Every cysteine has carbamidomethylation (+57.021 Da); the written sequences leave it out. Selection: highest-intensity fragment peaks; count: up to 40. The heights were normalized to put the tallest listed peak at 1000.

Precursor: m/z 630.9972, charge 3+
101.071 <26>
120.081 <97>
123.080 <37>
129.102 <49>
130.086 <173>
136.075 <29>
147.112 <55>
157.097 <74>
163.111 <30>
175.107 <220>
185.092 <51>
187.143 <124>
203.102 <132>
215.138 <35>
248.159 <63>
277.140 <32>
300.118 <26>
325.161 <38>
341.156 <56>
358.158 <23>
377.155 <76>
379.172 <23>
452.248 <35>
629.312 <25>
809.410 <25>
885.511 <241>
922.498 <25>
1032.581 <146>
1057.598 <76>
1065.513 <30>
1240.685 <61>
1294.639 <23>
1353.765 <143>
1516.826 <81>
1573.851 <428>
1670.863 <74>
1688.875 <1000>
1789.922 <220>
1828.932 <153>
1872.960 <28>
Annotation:
y1	147.112
y2	248.159
y4	452.248
y10	1240.685
y11	1353.765
y12	1516.826
y13	1573.851
y14	1688.875
y15	1789.922
b2	203.102
y1-H2O	129.102
y1-NH3	130.086
y14-H2O	1670.863
b2-H2O	185.092
b3-H2O	300.118
a2	175.107
int. VG	157.097
immonium F	120.081
immonium Y	136.075
Candidates:
  TTDGYLLRLFCVGFTK (confidence 99%)
Chemical formula: C87H135N21O24S | Calculated monoisotopic mass: 1889.9710 Da | Bond coverage: 9 of 15 | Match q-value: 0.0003 | Neutral mass: 1889.970 Da

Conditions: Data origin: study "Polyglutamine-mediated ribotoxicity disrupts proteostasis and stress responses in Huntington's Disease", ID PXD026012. Species in the dataset: Homo sapiens and Mus musculus. Sample details: method: HCD, Orbitrap MS/MS peak list (MaxQuant). Protease: trypsin. Charge deconvolution was applied to those fragments whose charge was readable.